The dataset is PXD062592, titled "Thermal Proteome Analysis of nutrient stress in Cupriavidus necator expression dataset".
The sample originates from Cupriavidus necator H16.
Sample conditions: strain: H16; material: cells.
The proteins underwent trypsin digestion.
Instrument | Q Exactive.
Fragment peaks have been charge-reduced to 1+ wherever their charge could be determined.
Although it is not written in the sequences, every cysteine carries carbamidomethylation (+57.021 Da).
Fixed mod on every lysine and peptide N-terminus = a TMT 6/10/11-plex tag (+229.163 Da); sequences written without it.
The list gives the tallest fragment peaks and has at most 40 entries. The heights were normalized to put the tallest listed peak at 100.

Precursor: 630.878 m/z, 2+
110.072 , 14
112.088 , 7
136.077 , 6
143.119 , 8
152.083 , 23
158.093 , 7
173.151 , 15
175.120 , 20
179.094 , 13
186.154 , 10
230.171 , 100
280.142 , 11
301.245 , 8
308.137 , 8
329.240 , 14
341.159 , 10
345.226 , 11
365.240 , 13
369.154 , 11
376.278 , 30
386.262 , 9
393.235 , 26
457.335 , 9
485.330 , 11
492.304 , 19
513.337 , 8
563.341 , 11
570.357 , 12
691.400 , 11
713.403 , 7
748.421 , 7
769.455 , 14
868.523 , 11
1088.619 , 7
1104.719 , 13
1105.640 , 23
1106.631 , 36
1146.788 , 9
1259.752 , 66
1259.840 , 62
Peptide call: YVAQGHK
Chance of being right: 99%
Other contenders: none
Modified residues: only the fixed ones; Formula: C52[13C]8H95N13[15N]2O14; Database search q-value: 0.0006; Observed mass: 1259.741 Da
Peak annotations: 110.072 imm. H, 136.077 imm. Y, 230.171 intact tag, 365.240 a1, 376.278 y1, 393.235 b1, 492.304 b2, 513.337 y2, 563.341 b3, 570.357 y3, 691.400 b4, 748.421 b5, 769.455 y5, 868.523 y6